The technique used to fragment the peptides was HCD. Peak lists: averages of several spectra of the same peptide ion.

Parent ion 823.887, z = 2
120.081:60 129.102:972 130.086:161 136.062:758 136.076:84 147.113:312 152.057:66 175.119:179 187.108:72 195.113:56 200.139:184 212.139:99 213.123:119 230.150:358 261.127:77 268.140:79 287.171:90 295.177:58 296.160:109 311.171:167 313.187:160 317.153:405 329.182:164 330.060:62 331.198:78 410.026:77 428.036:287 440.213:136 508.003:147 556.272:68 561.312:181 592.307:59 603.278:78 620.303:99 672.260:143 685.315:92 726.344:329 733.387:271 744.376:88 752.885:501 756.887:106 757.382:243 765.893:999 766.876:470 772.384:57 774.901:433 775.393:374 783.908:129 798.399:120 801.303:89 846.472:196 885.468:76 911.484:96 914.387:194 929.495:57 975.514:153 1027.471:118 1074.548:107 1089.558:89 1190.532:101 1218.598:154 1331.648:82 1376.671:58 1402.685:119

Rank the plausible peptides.
- KAEQYLLENETT(+79.97)K - 85%
- KAEQYLLENET(+79.97)TK - 10%
The site of the modification is ambiguous.

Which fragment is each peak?
129.10: y1-H2O | 130.09: y1-NH3 | 136.08: Imm-Y | 147.11: y1 | 200.14: b2 | 230.15: y2-H3PO4 | 311.17: b3-H2O | 329.18: b3 | 331.20: y3-H3PO4 | 440.21: b4-NH3 | 592.31: a5 | 603.28: b5-NH3 | 620.30: b5 | 672.26: y5 | 733.39: b6 | 774.90: p-H3PO4++ | 775.39: p-H3PO4++ isotope | 801.30: y6 | 846.47: b7 | 914.39: y7 | 929.50: y8-H3PO4 | 975.51: b8 | 1027.47: y8 | 1089.56: b9 | 1190.53: y9 | 1218.60: b10 | 1402.69: b12-H3PO4

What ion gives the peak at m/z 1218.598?
The identity of the m/z 1218.598 peak is b10: the first 10 residues (KAEQYLLENE), charge 1+.

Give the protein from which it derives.
Aspartate aminotransferase (aspC, P00509), residues 51 to 63.

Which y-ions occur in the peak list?
y1, y5, y6, y7, y8 and y9.

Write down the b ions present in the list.
b2, b3, b5, b6, b7, b8, b9 and b10.